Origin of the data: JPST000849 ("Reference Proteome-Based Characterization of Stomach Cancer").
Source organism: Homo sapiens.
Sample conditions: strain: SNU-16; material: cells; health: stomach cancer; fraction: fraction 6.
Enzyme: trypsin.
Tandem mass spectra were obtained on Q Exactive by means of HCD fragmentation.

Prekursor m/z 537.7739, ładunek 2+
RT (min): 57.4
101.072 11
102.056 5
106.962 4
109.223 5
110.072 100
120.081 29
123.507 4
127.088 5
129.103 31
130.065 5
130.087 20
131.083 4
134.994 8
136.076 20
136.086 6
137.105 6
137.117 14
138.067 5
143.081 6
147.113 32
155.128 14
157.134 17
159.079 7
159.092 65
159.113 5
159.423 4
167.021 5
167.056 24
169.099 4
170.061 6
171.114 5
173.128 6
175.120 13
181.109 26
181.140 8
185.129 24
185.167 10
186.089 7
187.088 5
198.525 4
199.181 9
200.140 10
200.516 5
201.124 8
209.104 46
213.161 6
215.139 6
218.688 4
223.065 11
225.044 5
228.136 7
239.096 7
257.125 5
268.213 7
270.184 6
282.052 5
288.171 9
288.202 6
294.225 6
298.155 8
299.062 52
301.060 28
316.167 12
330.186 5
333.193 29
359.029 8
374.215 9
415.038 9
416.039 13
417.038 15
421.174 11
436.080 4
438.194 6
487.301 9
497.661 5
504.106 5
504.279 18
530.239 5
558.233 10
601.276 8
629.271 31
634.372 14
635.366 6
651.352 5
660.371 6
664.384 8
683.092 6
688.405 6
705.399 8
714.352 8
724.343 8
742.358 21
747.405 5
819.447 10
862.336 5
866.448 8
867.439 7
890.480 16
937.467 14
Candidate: HASDFALWK (99%)
Mods: none
Matched intensity: 41%
Backbone bonds with an ion: 6 of 8
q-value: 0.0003
Measured neutral mass: 1073.533 Da
Order taken from the database: H1-A2, S3-D4
Peaks accounted for: 110.07 H immonium, 120.08 F immonium, 129.10 y1-H2O, 130.09 y1-NH3, 147.11 y1, 159.09 W immonium, 181.11 a2, 209.10 b2, 316.17 y2-NH3, 333.19 y2, 421.17 int ASDF, 530.24 a5, 558.23 b5, 601.28 a6, 629.27 b6, 664.38 y5, 724.34 b7-H2O, 742.36 b7, 866.45 y7
Another precursor seems to contribute: LAANAFLAQR (2+, m/z 537.81): 175.12 y1, 185.13 b2, 374.22 y3, 487.30 y4, 634.37 y5, 819.45 y7